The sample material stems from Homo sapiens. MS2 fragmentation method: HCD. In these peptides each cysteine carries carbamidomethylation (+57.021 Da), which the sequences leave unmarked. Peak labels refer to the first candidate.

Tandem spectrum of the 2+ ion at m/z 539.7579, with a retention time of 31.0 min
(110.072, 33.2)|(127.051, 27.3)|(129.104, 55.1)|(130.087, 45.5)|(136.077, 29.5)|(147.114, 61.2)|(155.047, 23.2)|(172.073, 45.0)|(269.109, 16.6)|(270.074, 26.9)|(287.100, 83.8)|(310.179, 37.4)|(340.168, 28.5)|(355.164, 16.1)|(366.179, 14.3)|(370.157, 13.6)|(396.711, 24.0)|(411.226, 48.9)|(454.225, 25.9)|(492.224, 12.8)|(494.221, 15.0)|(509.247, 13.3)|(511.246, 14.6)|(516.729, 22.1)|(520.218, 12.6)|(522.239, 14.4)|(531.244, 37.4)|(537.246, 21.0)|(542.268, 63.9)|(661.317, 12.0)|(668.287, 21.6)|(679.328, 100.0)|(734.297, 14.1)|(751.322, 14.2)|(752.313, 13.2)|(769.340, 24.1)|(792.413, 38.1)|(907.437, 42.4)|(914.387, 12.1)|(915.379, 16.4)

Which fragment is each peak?
y1+ at 147.114; y2+ at 310.179; y3+ at 411.226; y4+ at 542.268; y5+ at 679.328; y5++ at 340.168; y6+ at 792.413; y6++ at 396.711; y7+ at 907.437; y7++ at 454.225; y8++ at 511.246; b2+ at 172.073; b3+ at 287.100; b5+ at 537.246; b6+ at 668.287; b7+ at 769.340; y1-H2O+ at 129.104; y1-NH3+ at 130.087; y5-H2O+ at 661.317; b2-NH3+ at 155.047; b3-NH3+ at 270.074; b5-NH3+ at 520.218; b7-H2O+ at 751.322; b7-NH3+ at 752.313; b8-H2O+ at 914.387; b8-NH3+ at 915.379; a5+ at 509.247; parent-NH3++ at 531.244; int HM at 269.109; int DLH at 366.179; int HMT at 370.157; Imm-H at 110.072; Imm-Y at 136.077

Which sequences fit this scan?
  GNDLHMTYK, high, 99%

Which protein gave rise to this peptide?
DnaJ homolog subfamily A member 2 (DNAJA2, O60884), residues 264 to 272.

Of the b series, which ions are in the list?
b2, b3, b5, b6 and b7.